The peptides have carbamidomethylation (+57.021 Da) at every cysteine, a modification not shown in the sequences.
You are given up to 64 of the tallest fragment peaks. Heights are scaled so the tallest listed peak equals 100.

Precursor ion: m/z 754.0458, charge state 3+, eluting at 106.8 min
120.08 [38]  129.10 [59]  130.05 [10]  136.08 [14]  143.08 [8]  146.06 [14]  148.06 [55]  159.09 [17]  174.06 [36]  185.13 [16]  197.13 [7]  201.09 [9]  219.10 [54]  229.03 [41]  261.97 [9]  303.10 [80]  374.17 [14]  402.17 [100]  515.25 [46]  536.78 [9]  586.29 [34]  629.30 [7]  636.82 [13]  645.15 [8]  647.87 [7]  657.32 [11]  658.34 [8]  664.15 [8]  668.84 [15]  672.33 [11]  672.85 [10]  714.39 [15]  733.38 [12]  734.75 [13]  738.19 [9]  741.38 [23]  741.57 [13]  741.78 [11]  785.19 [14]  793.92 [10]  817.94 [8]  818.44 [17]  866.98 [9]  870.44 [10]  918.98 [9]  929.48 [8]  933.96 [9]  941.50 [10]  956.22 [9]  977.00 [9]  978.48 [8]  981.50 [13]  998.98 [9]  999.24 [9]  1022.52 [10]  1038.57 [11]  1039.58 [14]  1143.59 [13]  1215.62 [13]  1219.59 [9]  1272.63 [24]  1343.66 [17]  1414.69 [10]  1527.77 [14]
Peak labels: 148.06: y1 +E; 219.10: y2 +A; 174.06: b1 +[Acetyl]-M; 303.10: b2 +E; 402.17: b3 +V; 515.25: b4 +L; 586.29: b5 +A; 657.32: b6 +A; 130.05: y1-H2O; 201.09: y2-H2O; 146.06: a1; 374.17: a3; 143.08: int AA; 185.13: int LA
Potential peptides: {"[Acetyl]-MEVLAAETTSQQERLQAIAE": "90%"}
Mods: acetylation on the N-terminus
Formula: C94H158N26O36S
Calculated mass: 2259.1053 Da
Precursor mass error: +4.6 ppm
Bonds covered: 8 of 19
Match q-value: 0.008

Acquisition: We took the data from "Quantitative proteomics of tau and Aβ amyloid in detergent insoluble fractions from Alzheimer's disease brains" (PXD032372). The sample was prepared from Homo sapiens. The sample: material: frontal cortex; clinical group: Alzheimer's disease. The protease here was Lys-N. Fragmentation was carried out by HCD, with Orbitrap Eclipse as the instrument.